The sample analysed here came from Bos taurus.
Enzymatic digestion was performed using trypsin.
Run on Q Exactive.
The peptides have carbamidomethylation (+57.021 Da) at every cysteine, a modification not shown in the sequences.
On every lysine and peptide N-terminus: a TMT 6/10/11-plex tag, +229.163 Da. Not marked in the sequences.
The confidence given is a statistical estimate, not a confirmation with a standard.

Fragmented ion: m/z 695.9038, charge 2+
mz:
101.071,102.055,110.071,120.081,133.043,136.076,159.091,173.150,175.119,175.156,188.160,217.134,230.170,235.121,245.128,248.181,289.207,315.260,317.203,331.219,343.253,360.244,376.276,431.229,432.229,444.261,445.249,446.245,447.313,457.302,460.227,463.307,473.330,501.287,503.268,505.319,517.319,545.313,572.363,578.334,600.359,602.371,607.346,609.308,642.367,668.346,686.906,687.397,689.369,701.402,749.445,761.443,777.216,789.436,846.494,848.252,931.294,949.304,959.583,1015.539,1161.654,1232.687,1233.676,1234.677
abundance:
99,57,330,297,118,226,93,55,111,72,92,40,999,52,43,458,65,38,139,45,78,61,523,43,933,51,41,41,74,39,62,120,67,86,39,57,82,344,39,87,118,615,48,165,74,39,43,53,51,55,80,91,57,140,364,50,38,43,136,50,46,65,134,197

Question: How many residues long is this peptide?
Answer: Residues: 8.

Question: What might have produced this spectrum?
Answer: SDLPFPEK [0.99]

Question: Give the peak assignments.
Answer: 102.06 -> imm(E), 120.08 -> imm(F), 217.13 -> PF-CO internal, 230.17 -> intact tag, 245.13 -> PF internal, 289.21 -> a1, 317.20 -> b1, 376.28 -> y1, 432.23 -> b2, 505.32 -> y2, 517.32 -> a3, 545.31 -> b3, 602.37 -> y3, 642.37 -> b4, 686.91 -> parent-H2O²⁺, 687.40 -> parent-NH3²⁺, 749.45 -> y4, 761.44 -> a5, 789.44 -> b5, 846.49 -> y5, 959.58 -> y6, 1015.54 -> b7